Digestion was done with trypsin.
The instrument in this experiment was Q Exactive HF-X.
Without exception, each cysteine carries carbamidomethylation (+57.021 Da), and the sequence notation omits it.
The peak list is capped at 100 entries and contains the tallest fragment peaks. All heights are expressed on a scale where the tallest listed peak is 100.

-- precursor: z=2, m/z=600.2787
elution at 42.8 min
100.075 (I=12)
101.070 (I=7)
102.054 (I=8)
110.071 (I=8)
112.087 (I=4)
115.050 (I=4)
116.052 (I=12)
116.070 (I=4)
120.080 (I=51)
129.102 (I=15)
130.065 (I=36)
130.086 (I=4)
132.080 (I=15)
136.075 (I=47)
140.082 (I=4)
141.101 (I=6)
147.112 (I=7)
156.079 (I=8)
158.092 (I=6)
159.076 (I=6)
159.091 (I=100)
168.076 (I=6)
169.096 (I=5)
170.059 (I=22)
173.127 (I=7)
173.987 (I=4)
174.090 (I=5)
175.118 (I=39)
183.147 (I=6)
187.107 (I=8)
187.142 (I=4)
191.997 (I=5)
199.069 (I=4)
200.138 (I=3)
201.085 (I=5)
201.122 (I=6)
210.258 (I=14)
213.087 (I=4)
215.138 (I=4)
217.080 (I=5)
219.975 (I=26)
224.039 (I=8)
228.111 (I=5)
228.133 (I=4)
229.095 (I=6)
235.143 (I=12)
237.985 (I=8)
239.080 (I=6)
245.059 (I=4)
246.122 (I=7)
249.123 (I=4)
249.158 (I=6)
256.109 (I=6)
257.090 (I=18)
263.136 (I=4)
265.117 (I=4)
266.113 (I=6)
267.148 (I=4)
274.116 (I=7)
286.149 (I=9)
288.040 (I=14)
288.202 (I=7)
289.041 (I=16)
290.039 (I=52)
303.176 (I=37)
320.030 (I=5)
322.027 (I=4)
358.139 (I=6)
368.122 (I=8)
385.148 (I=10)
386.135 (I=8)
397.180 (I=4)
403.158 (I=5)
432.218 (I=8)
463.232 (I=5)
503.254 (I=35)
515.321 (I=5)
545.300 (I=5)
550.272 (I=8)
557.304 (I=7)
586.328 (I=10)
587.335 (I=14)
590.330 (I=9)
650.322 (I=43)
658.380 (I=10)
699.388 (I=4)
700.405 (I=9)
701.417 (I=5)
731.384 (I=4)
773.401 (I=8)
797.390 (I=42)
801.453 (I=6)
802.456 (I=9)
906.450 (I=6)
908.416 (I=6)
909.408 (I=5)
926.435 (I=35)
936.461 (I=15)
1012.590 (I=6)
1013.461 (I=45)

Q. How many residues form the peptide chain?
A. Its length is 9 residues.

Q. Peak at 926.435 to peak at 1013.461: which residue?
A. Observed 87.026, residue mass 87.032, matched to serine (S).

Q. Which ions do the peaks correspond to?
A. y1 175.118, y2 303.176, y3 432.218, y4 503.254, y5 650.322, y6 797.390, y7 926.435, y8 1013.461, b2 274.116, b3 403.158, y1-NH3 158.092, y2-NH3 286.149, y7-H2O 908.416, y7-NH3 909.408, b2-H2O 256.109, b3-H2O 385.148, a2 246.122, int(SE-H2O) 199.069, int(AE) 201.085, int(SE) 217.080, Q immonium 101.070, E immonium 102.054, R-NH3 immonium 112.087, F immonium 120.080, W immonium 159.091

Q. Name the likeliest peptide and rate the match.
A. WSEFFAEQR 99%

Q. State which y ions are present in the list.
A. y1, y2, y3, y4, y5, y6, y7 and y8.